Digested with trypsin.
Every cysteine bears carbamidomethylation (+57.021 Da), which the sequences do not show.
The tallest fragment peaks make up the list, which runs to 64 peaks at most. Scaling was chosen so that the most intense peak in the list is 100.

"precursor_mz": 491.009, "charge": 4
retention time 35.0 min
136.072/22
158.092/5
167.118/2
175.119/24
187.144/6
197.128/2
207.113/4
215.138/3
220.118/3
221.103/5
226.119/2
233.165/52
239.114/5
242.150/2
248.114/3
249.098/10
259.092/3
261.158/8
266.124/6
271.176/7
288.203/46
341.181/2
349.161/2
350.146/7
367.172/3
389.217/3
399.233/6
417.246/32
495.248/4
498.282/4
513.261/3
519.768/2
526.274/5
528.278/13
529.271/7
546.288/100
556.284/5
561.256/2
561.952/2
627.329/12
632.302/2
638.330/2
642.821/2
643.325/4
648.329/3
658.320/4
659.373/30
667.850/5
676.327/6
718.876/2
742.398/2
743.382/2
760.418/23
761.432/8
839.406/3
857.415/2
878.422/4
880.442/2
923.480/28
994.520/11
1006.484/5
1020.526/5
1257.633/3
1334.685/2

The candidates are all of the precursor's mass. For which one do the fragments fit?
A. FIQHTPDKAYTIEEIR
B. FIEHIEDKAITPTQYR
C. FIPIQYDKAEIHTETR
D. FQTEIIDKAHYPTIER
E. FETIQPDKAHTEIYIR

Option: A; peptide: FIQHTPDKAYTIEEIR.

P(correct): 99%
Peaks accounted for: 158.092 = y1-NH3, 175.119 = y1, 187.144 = internal-TI-CO, 197.128 = internal-TI-H2O, 215.138 = internal-TI, 221.103 = internal-HT-H2O, 233.165 = a2, 239.114 = internal-HT, 242.150 = internal-IQ, 259.092 = internal-EE, 261.158 = b2, 266.124 = internal-QH, 271.176 = y2-NH3, 288.203 = y2, 341.181 = internal-PDK, 349.161 = internal-QHT-H2O, 367.172 = internal-QHT, 389.217 = b3, 399.233 = y3-H2O, 417.246 = y3, 498.282 = a4, 519.768 = b9^2+, 526.274 = b4, 528.278 = y4-H2O, 546.288 = y4, 627.329 = b5, 642.821 = b11-H2O^2+, 659.373 = y5, 667.850 = y11^2+, 676.327 = internal-PDKAYT, 742.398 = y6-H2O, 743.382 = y6-NH3, 760.418 = y6, 839.406 = b7, 923.480 = y7, 994.520 = y8, 1020.526 = b9-H2O, 1334.685 = y11